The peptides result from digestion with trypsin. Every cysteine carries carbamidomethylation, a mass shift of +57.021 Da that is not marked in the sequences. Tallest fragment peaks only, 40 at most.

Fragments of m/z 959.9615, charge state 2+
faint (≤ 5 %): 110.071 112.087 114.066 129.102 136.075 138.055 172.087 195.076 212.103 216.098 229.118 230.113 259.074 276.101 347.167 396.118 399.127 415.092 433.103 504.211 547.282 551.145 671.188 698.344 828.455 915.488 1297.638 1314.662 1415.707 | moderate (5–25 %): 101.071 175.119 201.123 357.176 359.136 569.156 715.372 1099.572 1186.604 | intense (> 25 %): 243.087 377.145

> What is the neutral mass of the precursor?
Neutral mass = 2 × (m/z − 1.00728) = 1917.908 Da.

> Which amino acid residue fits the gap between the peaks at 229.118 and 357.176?
The spacing comes out at 128.058. That corresponds to glutamine (Q), residue mass 128.059.

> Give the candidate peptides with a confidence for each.
DIQM[Oxidation]TQSPSSLPASLGDR
Probability: 99%

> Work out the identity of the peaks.
101.071,Q immonium
112.087,R-17 immonium
175.119,y1
201.123,a2
229.118,b2
347.167,y3
357.176,b3
504.211,b4
547.282,y5
698.344,y7-17
715.372,y7
828.455,y8
915.488,y9
1099.572,y11
1186.604,y12
1297.638,y13-17
1314.662,y13
1415.707,y14

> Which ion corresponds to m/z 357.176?
m/z 357.176 is b3: the first 3 residues (DIQ), charge 1+.

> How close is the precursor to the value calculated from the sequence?
Referenced to the computed m/z of 959.9624, the error is -0.9 ppm.